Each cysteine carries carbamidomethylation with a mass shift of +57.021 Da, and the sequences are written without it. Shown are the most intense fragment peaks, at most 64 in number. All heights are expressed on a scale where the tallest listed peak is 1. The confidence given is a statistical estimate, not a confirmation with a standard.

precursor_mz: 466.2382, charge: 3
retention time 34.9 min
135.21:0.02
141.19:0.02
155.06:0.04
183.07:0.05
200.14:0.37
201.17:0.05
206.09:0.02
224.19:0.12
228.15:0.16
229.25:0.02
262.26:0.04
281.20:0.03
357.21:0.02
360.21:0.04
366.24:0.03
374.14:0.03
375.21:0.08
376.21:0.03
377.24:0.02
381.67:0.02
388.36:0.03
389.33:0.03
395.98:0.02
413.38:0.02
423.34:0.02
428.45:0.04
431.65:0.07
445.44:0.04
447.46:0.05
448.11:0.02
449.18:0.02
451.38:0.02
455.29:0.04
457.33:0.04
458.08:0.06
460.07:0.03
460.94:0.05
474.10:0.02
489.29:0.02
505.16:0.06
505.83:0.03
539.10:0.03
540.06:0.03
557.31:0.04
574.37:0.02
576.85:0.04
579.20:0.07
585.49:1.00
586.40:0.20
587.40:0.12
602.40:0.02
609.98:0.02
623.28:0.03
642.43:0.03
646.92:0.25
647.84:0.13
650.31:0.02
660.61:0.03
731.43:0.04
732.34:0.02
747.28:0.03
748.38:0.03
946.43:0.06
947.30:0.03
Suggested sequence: NICYVITHGDAK[Label:13C(6)]
Chance of being right: 99%
Elemental formula: C54[13C]6H95N17O19S | Matched intensity: 41% | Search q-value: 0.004 | Measured neutral mass: 1395.693 Da | Order taken from the database: N1-I2, C3-V5, I6-D10, A11-K12
Peak annotations:
135.21:0.02 <none>
141.19:0.02 <none>
155.06:0.04 <none>
183.07:0.05 <none>
200.14:0.37 <a(2)>
201.17:0.05 <none>
206.09:0.02 <none>
224.19:0.12 <y(2)>
228.15:0.16 <b(2)>
229.25:0.02 <none>
262.26:0.04 <none>
281.20:0.03 <none>
357.21:0.02 <none>
360.21:0.04 <a(3)>
366.24:0.03 <none>
374.14:0.03 <none>
375.21:0.08 <none>
376.21:0.03 <none>
377.24:0.02 <none>
381.67:0.02 <none>
388.36:0.03 <none>
389.33:0.03 <none>
395.98:0.02 <none>
413.38:0.02 <none>
423.34:0.02 <none>
428.45:0.04 <none>
431.65:0.07 <none>
445.44:0.04 <none>
447.46:0.05 <none>
448.11:0.02 <none>
449.18:0.02 <none>
451.38:0.02 <none>
455.29:0.04 <none>
457.33:0.04 <none>
458.08:0.06 <none>
460.07:0.03 <none>
460.94:0.05 <none>
474.10:0.02 <none>
489.29:0.02 <none>
505.16:0.06 <none>
505.83:0.03 <none>
539.10:0.03 <none>
540.06:0.03 <none>
557.31:0.04 <none>
574.37:0.02 <none>
576.85:0.04 <none>
579.20:0.07 <none>
585.49:1.00 <y(10)++>
586.40:0.20 <none>
587.40:0.12 <none>
602.40:0.02 <none>
609.98:0.02 <none>
623.28:0.03 <none>
642.43:0.03 <none>
646.92:0.25 <none>
647.84:0.13 <none>
650.31:0.02 <b(5)>
660.61:0.03 <none>
731.43:0.04 <none>
732.34:0.02 <none>
747.28:0.03 <y(7)>
748.38:0.03 <none>
946.43:0.06 <none>
947.30:0.03 <none>

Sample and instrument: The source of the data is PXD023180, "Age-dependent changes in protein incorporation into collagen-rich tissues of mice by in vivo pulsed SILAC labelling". The biological material was derived from Mus musculus. The digestion used trypsin. Note that fragmentation was by CID. The fragment scans are low resolution (about ±0.5 m/z).